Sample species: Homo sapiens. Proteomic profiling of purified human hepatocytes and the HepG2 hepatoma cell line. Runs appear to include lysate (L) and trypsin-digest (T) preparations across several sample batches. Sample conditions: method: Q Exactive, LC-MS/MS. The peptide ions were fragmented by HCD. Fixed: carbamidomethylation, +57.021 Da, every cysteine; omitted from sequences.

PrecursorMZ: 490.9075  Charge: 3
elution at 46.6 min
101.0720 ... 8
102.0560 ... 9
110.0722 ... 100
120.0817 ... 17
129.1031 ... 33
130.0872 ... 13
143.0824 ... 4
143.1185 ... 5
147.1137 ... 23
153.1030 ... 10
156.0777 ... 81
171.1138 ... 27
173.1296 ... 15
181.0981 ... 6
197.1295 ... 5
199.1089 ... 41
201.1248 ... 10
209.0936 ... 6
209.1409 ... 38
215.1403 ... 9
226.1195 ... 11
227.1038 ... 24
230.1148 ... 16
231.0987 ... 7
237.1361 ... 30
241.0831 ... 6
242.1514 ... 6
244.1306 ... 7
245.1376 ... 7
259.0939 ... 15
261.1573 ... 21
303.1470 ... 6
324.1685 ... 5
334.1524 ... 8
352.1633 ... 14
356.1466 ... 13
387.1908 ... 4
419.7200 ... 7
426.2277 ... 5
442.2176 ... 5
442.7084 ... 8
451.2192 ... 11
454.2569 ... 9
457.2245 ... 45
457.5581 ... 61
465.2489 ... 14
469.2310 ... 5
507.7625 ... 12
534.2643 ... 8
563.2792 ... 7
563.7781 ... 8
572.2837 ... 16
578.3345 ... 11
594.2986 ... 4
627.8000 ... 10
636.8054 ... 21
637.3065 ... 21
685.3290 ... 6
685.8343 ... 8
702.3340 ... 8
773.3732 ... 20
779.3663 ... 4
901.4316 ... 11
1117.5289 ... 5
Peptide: TPEELQAERNFH
P(correct): 0.99
Modified residues: none | Formula: C63H95N19O22 | Theoretical neutral mass: 1469.6899 Da | Error: +7.3 ppm | Intensity explained: 65% | Cleavages seen: 9 of 11 | Source protein: Liver carboxylesterase 1 (CES1, P23141) | Position in protein: 331-342 | Residues the ladder does not order: E8-N10
Matched peaks: 110.0722 imm H, 156.0777 y(1), 457.5581 y(11)+++ 13C, 457.2245 y(11)+++, 199.1089 b(2), 171.1138 a(2), 227.1038 internal PE, 637.3065 y(10)++ 13C, 636.8054 y(10)++, 773.3732 y(6), 120.0817 imm F, 572.2837 y(9)++, 259.0939 internal EE, 356.1466 internal PEE, 507.7625 y(8)++, 451.2192 y(7)++, 901.4316 y(7), 627.8000 y(10)-H2O++, 102.0560 imm E, 442.7084 y(7)-NH3++, 702.3340 y(5), 685.8343 y(11)++ 13C, 563.7781 y(9)-H2O++ 13C, 101.0720 imm Q, 231.0987 internal EE-CO, 563.2792 y(9)-H2O++, 209.0936 internal PE-H2O, 242.1514 internal LQ, 241.0831 internal EE-H2O, 181.0981 b(2)-H2O, 685.3290 y(11)++, 303.1470 y(2), 442.2176 y(7)-H2O++, 469.2310 internal PEEL, 387.1908 y(6)++